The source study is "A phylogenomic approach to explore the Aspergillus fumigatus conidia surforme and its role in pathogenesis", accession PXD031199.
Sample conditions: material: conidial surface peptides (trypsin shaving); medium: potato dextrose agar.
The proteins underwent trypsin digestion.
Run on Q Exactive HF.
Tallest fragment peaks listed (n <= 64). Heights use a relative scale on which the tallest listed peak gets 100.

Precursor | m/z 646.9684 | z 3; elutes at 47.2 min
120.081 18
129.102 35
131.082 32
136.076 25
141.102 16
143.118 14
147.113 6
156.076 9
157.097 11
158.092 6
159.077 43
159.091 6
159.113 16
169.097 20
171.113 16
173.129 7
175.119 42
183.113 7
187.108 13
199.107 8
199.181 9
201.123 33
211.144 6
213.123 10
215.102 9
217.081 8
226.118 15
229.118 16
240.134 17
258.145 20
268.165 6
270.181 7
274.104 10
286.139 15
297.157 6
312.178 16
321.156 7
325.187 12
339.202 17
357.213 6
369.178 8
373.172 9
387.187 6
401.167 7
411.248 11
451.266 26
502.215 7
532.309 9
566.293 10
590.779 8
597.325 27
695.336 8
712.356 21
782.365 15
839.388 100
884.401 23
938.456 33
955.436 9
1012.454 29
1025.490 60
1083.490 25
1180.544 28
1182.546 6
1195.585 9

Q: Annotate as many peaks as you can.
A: [(175.119, "y1"), (312.178, "y2"), (411.248, "y3"), (597.325, "y4"), (712.356, "y5"), (884.401, "y7"), (955.436, "y8"), (1012.454, "y9"), (1083.490, "y10"), (1180.544, "y11"), (590.779, "y11²⁺"), (159.077, "b2"), (258.145, "b3"), (373.172, "b4"), (158.092, "y1-NH3"), (695.336, "y5-NH3"), (240.134, "b3-H2O"), (131.082, "a2"), (226.118, "internal-PAG"), (274.104, "internal-GDT"), (286.139, "internal-AVD"), (297.157, "internal-PAGA"), (387.187, "internal-LGDT"), (401.167, "internal-DLGD"), (159.091, "immonium W")]

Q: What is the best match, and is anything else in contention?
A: SAVDLGDTPAGAGDDWVHR, 99%

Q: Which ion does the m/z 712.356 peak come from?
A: m/z 712.356 is identified as y5, representing the last 5 residues (DWVHR), charge 1+.